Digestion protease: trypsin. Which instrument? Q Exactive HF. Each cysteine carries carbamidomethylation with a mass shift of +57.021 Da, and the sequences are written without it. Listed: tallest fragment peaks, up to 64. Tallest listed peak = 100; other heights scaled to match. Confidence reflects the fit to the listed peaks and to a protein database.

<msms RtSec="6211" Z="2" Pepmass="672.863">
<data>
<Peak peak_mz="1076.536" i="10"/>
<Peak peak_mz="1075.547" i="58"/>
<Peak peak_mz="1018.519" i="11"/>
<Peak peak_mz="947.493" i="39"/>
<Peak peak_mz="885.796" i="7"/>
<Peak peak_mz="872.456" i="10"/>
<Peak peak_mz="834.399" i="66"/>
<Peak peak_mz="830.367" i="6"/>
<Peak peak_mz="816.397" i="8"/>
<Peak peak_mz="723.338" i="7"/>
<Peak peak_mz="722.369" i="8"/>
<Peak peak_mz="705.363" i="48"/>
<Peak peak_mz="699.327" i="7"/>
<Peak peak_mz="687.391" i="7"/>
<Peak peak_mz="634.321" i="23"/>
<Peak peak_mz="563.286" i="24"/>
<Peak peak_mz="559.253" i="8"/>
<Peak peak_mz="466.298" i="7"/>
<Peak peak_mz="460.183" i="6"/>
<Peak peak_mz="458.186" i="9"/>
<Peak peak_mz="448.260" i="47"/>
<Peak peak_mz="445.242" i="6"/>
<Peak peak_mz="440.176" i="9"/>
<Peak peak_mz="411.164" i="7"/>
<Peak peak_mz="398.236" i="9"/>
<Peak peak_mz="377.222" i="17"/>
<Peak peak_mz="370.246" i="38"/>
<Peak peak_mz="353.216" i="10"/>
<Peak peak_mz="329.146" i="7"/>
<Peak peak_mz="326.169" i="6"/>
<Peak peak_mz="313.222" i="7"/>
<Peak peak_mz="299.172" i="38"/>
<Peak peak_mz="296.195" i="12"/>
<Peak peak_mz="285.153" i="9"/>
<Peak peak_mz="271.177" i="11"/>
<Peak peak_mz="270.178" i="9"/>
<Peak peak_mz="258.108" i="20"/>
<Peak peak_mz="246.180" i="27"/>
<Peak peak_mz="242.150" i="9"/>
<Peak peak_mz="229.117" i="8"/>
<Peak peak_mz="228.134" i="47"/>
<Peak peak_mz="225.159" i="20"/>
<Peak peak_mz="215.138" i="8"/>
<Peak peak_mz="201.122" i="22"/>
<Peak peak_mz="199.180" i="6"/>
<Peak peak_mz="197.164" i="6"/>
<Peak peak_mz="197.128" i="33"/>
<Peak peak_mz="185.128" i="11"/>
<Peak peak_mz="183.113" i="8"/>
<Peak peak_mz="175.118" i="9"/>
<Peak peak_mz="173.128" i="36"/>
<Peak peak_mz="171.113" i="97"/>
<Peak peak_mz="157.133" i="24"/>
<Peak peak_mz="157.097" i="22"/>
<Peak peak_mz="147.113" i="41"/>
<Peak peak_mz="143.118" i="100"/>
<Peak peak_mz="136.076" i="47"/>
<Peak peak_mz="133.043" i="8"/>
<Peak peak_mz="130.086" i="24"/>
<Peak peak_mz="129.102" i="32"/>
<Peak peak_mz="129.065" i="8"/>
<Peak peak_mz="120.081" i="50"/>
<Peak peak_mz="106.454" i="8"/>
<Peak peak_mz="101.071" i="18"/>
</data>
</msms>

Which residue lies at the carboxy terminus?
Lysine, i.e. K.

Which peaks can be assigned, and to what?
{"101.071": "GA-CO internal", "129.065": "GA internal", "129.102": "y1-H2O", "130.086": "y1-NH3", "143.118": "a2", "147.113": "y1", "157.097": "VG internal", "157.133": "AI-CO internal", "171.113": "b2", "185.128": "AI internal", "228.134": "VGA internal", "242.150": "GAI internal", "246.180": "y2", "258.108": "AAD internal", "270.178": "b3", "329.146": "AADA internal", "370.246": "a5", "377.222": "y3", "398.236": "b5", "448.260": "y4", "563.286": "y5", "634.321": "y6", "705.363": "y7", "816.397": "y8-H2O", "834.399": "y8", "947.493": "y9", "1018.519": "y10", "1075.547": "y11", "1076.536": "y11 isotope"}

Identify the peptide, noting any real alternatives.
GLVGAIEAADAMVK
Certainty: 0.99

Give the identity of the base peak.
The ion observed at m/z 143.118 is a2. It represents the first 2 residues (GL), charge 1+, minus CO.